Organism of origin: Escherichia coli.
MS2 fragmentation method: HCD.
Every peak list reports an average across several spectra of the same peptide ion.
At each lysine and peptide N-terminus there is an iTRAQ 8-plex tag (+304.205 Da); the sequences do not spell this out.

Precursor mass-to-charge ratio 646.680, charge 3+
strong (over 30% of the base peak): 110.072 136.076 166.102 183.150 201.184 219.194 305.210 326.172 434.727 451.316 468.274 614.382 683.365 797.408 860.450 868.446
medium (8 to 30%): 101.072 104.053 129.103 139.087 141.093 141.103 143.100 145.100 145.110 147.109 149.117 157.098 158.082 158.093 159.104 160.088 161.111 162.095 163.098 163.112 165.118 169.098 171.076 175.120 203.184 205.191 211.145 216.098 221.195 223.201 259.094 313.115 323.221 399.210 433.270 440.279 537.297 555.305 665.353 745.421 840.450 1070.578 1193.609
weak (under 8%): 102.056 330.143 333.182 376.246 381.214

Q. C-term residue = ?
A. Lysine [K].

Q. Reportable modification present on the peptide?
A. Negative.

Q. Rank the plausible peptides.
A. YSQNAPLDMYK [secure, 99%]

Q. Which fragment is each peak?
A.
y1+	451.32
int. PLD	326.17
b1+	468.27
b4+	797.41
Imm-Y	136.08
b5+	868.45
y2+	614.38
b3+	683.37
cleaved tag	305.21
y4+	860.45
Imm-Q	101.07
y3+	745.42
b2+	555.31
y6+	1070.58
Imm-M	104.05
b2-H2O+	537.30
a5+	840.45
a1+	440.28
b3-H2O+	665.35
b8+	1193.61
int. SQN	330.14

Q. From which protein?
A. Fumarate hydratase class I, aerobic (fumA, P0AC33), residues 146 to 156.